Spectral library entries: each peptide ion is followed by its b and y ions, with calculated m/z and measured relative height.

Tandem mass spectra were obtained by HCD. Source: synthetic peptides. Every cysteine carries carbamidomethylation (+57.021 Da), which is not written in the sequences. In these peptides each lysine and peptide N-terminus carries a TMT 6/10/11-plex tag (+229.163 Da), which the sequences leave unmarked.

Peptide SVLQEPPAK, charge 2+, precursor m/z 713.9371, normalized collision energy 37
641.418 <100> [y4]
416.271 <36> [b2]
786.456 <35> [b5]
317.202 <29> [b1]
657.413 <28> [b4]
529.355 <27> [b3]
544.366 <21> [y3]
376.276 <19> [y1]
770.461 <8> [y5]
321.213 <4> [y4++]
447.313 <4> [y2]
898.520 <4> [y6]
1011.604 <4> [y7]
883.509 <3> [b6]
1110.672 <2> [y8]

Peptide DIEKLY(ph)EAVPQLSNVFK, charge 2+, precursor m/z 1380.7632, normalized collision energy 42
376.276 <100> [y1]
523.344 <79> [y2]
345.197 <74> [b1]
1161.683 <67> [y8]
944.582 <58> [b4]
587.324 <36> [b3]
823.488 <36> [y5]
1057.666 <36> [b5]
458.281 <29> [b2]
622.413 <29> [y3]
736.456 <27> [y4]
1500.775 <27> [b8]
750.891 <25> [b8++]
1429.738 <22> [b7]
800.425 <19> [b9++]
936.572 <19> [y6]
1599.844 <15> [b9]
1260.751 <13> [y9]
1300.695 <10> [b6]
969.523 <8> [b12++]

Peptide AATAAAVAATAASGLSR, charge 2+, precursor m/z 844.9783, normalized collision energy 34
175.119 <100> [y1]
301.207 <51> [b1]
473.292 <49> [b3]
615.366 <49> [b5]
372.244 <47> [b2]
686.403 <43> [b6]
785.472 <34> [b7]
544.329 <32> [b4]
904.485 <32> [y10]
1074.590 <30> [y12]
1216.664 <28> [y14]
1145.627 <23> [y13]
1317.712 <23> [y15]
856.509 <18> [b8]
1388.749 <18> [y16]
927.546 <15> [b9]
833.448 <14> [y9]
502.280 <7> [y11++]
519.289 <7> [y5]
762.410 <6> [y8]

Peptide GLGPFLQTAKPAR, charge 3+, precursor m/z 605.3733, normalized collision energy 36
701.418 <100> [b5]
457.297 <78> [b3]
736.456 <56> [b10++]
707.922 <49> [y11++]
175.119 <46> [y1]
814.502 <44> [b6]
343.209 <41> [y3]
872.552 <41> [y6]
820.500 <38> [b12++]
1000.610 <38> [y7]
679.411 <29> [y10++]
771.504 <26> [y5]
400.276 <24> [b2]
287.192 <20> [b1]
764.464 <19> [y12++]
500.809 <14> [y7++]
1113.694 <14> [y8]
436.779 <13> [y6++]
557.351 <13> [y8++]
942.561 <13> [b7]
386.256 <12> [y5++]
700.467 <12> [y4]
1260.763 <8> [y9]
350.737 <6> [y4++]
1043.609 <6> [b8]
1357.815 <6> [y10]
1414.837 <5> [y11]
784.982 <4> [b11++]
630.885 <3> [y9++]
246.156 <2> [y2]
554.350 <2> [b4]

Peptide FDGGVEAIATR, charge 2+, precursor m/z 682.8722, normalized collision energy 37
873.479 <100> [y9]
905.457 <79> [b7]
834.419 <61> [b6]
492.266 <58> [b2]
175.119 <55> [y1]
531.325 <39> [y5]
705.377 <36> [b5]
606.308 <32> [b4]
988.506 <31> [y10]
1018.541 <25> [b8]
377.239 <21> [b1]
1089.578 <13> [b9]
1190.625 <12> [b10]
347.204 <10> [y3]
660.367 <9> [y6]
276.167 <8> [y2]
549.287 <6> [b3]
460.288 <5> [y4]
816.457 <4> [y8]

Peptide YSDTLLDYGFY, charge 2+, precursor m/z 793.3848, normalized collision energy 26
1037.535 <100> [b7]
1257.620 <66> [b9]
809.424 <51> [b5]
922.508 <41> [b6]
1200.599 <25> [b8]
329.150 <20> [y2]
696.340 <15> [b4]
182.081 <10> [y1]
386.171 <6> [y3]
595.292 <6> [b3]
549.234 <4> [y4]
1404.688 <3> [b10]
664.261 <1> [y5]

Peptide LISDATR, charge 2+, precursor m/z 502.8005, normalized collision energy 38
347.204 <100> [y3]
658.397 <79> [b4]
175.119 <55> [y1]
343.254 <35> [b1]
729.434 <21> [b5]
456.338 <19> [b2]
662.347 <17> [y6]
830.482 <11> [b6]
549.263 <10> [y5]
543.370 <9> [b3]
276.167 <5> [y2]
462.231 <5> [y4]

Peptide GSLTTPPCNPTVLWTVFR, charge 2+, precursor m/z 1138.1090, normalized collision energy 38
588.355 <100> [b4]
689.403 <82> [b5]
374.224 <67> [b2]
487.308 <62> [b3]
1586.815 <50> [y13]
1118.636 <27> [y9]
793.911 <26> [y13++]
175.119 <22> [y1]
287.192 <20> [b1]
1489.762 <16> [y12]
821.467 <14> [y6]
708.383 <13> [y5]
522.303 <11> [y4]
1157.582 <11> [b9]
322.187 <9> [y2]
1232.679 <9> [y10]
421.256 <7> [y3]
920.535 <6> [y7]
1392.709 <6> [y11]
1043.539 <5> [b8]
1687.862 <5> [y14]
1788.910 <4> [y15]
745.385 <3> [y12++]
1021.583 <3> [y8]
1355.683 <2> [b11]
559.821 <1> [y9++]
786.456 <1> [b6]
1454.751 <1> [b12]
1567.835 <1> [b13]

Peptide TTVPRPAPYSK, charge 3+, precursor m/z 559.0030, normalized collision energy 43
531.334 <100> [b3]
432.266 <87> [b2]
723.424 <85> [y4]
463.308 <71> [y2]
376.276 <35> [y1]
331.218 <34> [b1]
392.748 <34> [b5++]
626.371 <31> [y3]
891.514 <24> [y6]
362.216 <22> [y4++]
572.837 <12> [y8++]
794.461 <11> [y5]
672.896 <6> [y10++]
476.793 <5> [b7++]
441.274 <4> [b6++]
622.372 <4> [y9++]
446.260 <3> [y6++]
650.367 <3> [b10++]
1144.668 <3> [y8]
606.851 <2> [b9++]
525.319 <1> [b8++]
784.488 <1> [b5]
1299.726 <1> [b10]

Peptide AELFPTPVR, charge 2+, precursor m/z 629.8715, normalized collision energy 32
690.402 <100> [b4]
175.119 <78> [y1]
430.250 <56> [b2]
543.334 <56> [b3]
888.503 <56> [b6]
569.341 <33> [y5]
829.493 <33> [y7]
301.207 <22> [b1]
716.409 <22> [y6]
958.536 <22> [y8]
1084.624 <22> [b8]
371.240 <11> [y3]